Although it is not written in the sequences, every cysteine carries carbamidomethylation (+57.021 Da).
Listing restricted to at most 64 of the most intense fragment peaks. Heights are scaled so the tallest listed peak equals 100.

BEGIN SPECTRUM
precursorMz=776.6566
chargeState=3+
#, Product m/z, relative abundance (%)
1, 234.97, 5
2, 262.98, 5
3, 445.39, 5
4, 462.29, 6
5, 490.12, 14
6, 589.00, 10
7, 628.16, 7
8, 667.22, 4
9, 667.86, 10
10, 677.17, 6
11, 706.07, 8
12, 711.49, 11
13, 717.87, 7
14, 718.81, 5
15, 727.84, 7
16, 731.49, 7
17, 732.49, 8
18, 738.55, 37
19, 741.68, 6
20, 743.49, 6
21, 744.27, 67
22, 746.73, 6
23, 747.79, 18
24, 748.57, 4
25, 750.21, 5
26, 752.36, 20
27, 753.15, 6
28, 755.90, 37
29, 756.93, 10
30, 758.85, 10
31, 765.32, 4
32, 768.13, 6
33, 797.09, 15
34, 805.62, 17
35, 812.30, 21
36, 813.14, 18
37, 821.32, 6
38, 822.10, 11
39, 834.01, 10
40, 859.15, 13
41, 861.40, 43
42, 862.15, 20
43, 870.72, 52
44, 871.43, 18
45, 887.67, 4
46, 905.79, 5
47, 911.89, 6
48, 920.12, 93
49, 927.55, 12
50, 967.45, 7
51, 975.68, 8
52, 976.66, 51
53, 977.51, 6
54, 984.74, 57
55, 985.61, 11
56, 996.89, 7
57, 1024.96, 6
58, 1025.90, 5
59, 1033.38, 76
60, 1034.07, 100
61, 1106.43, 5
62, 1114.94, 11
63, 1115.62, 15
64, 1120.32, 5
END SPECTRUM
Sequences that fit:
- VYNLVEEEGS[Phospho]LES[Phospho]DDDKVK - very strong, 99%
PTMs: phosphorylation on S10 and phosphorylation on S13
Calculated monoisotopic mass: 2326.9495 Da
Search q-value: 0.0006
Order not fixed by the main ion series: V5-K19
Marked peaks: {"y16(2+)": 976.66, "y18(2+)": 1114.94, "b2": 262.98, "b4": 490.12, "y11-18(2+)": 667.86, "y14-98(2+)": 821.32, "y14-18(2+)": 861.40, "y16-98(2+)": 927.55, "y17-98(2+)": 984.74, "b15-98(2+)": 871.43, "a2": 234.97, "y13(2+) or b13(2+)": 805.62, "y14(2+) or y15-98(2+)": 870.72, "y15(2+) or b15(2+)": 920.12, "b9 or y17(2+)": 1033.38, "prec-98(3+)": 744.27}

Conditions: Source organism: Arabidopsis thaliana. Recorded for this sample: material: guard cell protoplasts; extract: phosphopeptide enrichment (HAMMOC titania). Protein digestion was performed with trypsin. The mass spectrometer was LTQ Orbitrap. Fragment masses are of low resolution, good to about 0.5 m/z.